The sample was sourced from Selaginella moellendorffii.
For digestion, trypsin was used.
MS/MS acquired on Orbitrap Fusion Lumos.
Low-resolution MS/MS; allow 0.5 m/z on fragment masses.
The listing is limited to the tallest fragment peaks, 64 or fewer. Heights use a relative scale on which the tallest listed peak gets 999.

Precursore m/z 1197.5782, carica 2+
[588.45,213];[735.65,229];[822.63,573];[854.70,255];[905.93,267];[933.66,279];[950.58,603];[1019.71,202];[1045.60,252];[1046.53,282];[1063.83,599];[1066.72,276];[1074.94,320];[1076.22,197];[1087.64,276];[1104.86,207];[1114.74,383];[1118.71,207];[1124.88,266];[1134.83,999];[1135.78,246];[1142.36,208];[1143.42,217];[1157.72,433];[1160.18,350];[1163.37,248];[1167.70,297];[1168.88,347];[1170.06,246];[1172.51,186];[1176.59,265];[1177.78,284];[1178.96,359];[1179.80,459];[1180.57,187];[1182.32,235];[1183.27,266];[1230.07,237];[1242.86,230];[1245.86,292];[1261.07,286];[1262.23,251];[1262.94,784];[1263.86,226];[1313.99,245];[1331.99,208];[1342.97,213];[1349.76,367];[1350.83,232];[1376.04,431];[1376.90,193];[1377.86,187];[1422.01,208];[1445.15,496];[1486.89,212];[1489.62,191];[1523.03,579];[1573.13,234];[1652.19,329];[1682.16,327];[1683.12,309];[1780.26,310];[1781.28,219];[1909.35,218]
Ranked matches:
  SVGELEQEFLQALQSFYYDK (99%)
Molecular formula: C110H160N24O36 | Theoretical neutral mass: 2393.1427 Da | Precursor error: -0.4 ppm | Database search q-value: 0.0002
Peak assignments: 1134.83 y9, 1262.94 y10, 950.58 y7, 1063.83 y8, 1523.03 y12, 822.63 y6, 1445.15 b13, 1376.04 y11, 1652.19 y13, 1780.26 y14, 1245.86 y10-NH3, 933.66 y7-NH3, 854.70 b8-H2O, 1135.78 y9 13C, 1313.99 b12-H2O, 1573.13 b14, 1242.86 b11-H2O, 735.65 y5, 1263.86 y10 13C, 1781.28 y14 13C, 588.45 y4, 1331.99 b12, 1104.86 y18(2+) or a10, 1019.71 b9, 1076.22 y17(2+), 1376.90 y11 13C